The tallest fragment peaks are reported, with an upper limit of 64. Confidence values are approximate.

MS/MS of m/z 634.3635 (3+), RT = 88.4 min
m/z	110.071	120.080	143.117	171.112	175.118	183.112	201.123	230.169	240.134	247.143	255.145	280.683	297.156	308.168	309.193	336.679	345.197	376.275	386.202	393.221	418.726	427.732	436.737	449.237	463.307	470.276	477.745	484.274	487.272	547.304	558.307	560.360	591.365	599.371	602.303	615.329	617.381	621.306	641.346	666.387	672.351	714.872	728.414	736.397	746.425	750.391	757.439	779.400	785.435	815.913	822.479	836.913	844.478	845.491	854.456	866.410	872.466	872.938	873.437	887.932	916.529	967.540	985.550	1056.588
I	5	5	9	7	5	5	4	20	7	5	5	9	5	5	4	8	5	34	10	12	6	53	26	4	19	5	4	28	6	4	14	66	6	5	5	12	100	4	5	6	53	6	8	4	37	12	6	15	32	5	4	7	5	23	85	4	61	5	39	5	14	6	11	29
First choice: [TMT6plex]-EAGAGGLSIAVEGPSK[TMT6plex] - 99%
Elemental formula: C77[13C]8H143N19[15N]2O27
Theoretical neutral mass: 1900.0671 Da
Precursor mass error: +0.8 ppm
Backbone bonds with an ion: 13 of 15
Order taken from the database: E1-G3
Peak identities: internal GL-CO 143.12, internal GL 171.11, internal LS-H2O 183.11, internal LS 201.12, cleaved tag 230.17, y3²⁺ 280.68, y4²⁺ 309.19, y1 376.28, y2 463.31, b3 487.27, b4 558.31, y3 560.36, y4-H2O 599.37, b5 615.33, y4 617.38, b6 672.35, y5-H2O 728.41, y5 746.43, a7 757.44, b7 785.44, a8 844.48, y6 845.49, b8-H2O 854.46, b8 872.47, y7 916.53, b9-H2O 967.54, b9 985.55, b10 1056.59

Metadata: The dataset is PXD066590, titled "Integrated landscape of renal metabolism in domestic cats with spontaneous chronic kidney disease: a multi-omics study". The sample was obtained from Felis catus. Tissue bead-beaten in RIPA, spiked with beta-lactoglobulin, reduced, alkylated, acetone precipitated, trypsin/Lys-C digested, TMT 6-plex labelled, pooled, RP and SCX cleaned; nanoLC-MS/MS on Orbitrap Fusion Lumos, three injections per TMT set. Recorded for this sample: material: kidney medulla. Peptides were generated by digestion with trypsin. The instrument in this experiment was Orbitrap Fusion Lumos.